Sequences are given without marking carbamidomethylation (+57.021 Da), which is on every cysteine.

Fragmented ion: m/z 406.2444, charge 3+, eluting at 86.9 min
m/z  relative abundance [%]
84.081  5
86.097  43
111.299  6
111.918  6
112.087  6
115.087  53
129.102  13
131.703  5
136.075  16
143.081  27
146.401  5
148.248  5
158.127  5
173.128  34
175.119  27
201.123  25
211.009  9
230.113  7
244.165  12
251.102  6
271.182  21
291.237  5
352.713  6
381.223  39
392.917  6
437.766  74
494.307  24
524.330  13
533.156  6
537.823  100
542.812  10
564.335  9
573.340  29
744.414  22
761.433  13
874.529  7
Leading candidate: AASLLGYPLRR
Chance of being right: 99%
Monoisotopic mass: 1215.7088 Da
Precursor mass error: +2.1 ppm
Matched intensity: 85%
Measured neutral mass: 1215.711 Da
Explained peaks:
175.119 → y1+
271.182 → y4++
352.713 → y5++
761.433 → y6+
381.223 → y6++
874.529 → y7+
437.766 → y7++
494.307 → y8++
537.823 → y9++
573.340 → y10++
143.081 → b2+
230.113 → b3+
524.330 → y4-NH3+
744.414 → y6-NH3+
564.335 → y10-H2O++
115.087 → a2+
173.128 → internal SL-CO
201.123 → internal SL
86.097 → L/I immonium
112.087 → R-NH3 immonium
136.075 → Y immonium

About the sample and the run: The study covers Leishmania tarentolae and Trypanosoma cruzi cruzi. The sample was digested using trypsin. MS instrument: Q Exactive.